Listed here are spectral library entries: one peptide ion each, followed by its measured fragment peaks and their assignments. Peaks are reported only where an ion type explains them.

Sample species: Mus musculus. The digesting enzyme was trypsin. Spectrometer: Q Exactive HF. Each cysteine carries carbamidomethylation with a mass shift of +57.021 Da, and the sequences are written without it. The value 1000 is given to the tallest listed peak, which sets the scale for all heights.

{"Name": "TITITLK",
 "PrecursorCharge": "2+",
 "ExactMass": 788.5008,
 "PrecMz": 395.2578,
 "peak_list": [[129.102, 85, "y1-H2O"], [130.086, 53, "y1-NH3"], [147.113, 113, "y1"], [187.144, 1000, "a2"], [197.128, 11, "b2-H2O"], [215.139, 201, "b2"], [260.197, 95, "y2"], [298.175, 86, "b3-H2O"], [316.186, 105, "b3"], [361.245, 191, "y3"], [411.258, 43, "b4-H2O"], [474.327, 35, "y4"], [575.376, 353, "y5"], [688.457, 14, "y6"]]}
Estimated probability: 99%

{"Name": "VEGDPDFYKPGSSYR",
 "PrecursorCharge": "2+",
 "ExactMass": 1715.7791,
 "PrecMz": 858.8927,
 "peak_list": [[136.076, 28, "immonium Y"], [175.119, 94, "y1"], [201.123, 174, "a2"], [213.087, 119, "internal-DP"], [229.118, 271, "b2"], [284.087, 28, "internal-EGD-H2O"], [286.139, 19, "b3"], [292.166, 30, "internal-YK"], [302.098, 53, "internal-EGD"], [311.138, 18, "internal-FY"], [360.154, 164, "internal-PDF"], [397.710, 22, "y7²⁺"], [401.166, 158, "b4"], [425.215, 18, "y3"], [495.222, 71, "y4-NH3"], [523.217, 73, "internal-PDFY"], [552.776, 79, "y9²⁺"], [569.266, 30, "y5"], [613.244, 49, "b6"], [649.293, 20, "y6-NH3"], [650.304, 16, "y11-NH3²⁺"], [651.314, 75, "internal-PDFYK"], [658.816, 983, "y11²⁺"], [666.319, 1000, "y6"], [716.328, 21, "y12²⁺"], [744.839, 188, "y13²⁺"], [760.312, 84, "b7"], [794.414, 262, "y7"], [800.360, 18, "y14-H2O²⁺"], [800.858, 20, "y14-H2O²⁺+i"], [809.360, 88, "y14²⁺"], [849.892, 54, "precursor-H2O²⁺"], [923.377, 54, "b8"], [957.477, 209, "y8"], [1104.547, 116, "y9"], [1219.577, 20, "y10"], [1220.578, 24, "y10+i"], [1316.625, 259, "y11"], [1488.670, 64, "y13"]]}
Estimated probability: 99%

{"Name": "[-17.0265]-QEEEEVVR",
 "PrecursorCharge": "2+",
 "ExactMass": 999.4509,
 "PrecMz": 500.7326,
 "peak_list": [[101.071, 40, "immonium Q"], [102.055, 654, "immonium E"], [175.119, 961, "y1"], [213.087, 338, "a2"], [223.071, 75, "b2-H2O"], [231.097, 41, "internal-EE-CO"], [241.081, 1000, "b2"], [259.092, 427, "internal-EE"], [274.187, 874, "y2"], [342.129, 96, "a3"], [352.113, 229, "b3-H2O"], [370.124, 313, "b3"], [373.255, 704, "y3"], [388.133, 43, "internal-EEE"], [484.284, 95, "y4-H2O"], [613.328, 193, "y5-H2O"], [631.340, 558, "y5"], [742.370, 242, "y6-H2O"], [760.383, 241, "y6"]]}
Estimated probability: 99%